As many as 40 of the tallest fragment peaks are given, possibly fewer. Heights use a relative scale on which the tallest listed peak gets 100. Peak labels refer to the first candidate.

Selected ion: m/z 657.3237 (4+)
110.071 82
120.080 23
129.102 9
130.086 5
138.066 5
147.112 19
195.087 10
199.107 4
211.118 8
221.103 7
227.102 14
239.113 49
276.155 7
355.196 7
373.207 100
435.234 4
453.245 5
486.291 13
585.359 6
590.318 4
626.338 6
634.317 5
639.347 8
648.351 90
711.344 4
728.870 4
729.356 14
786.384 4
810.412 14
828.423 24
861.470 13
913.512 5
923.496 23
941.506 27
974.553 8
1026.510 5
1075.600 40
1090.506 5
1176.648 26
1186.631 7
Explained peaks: -
First choice: no confident match
Precursor neutral mass: 2625.266 Da

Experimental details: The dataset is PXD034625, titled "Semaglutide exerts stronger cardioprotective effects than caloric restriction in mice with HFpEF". Source organism: Mus musculus. Enzyme: trypsin. The fragments were produced by HCD.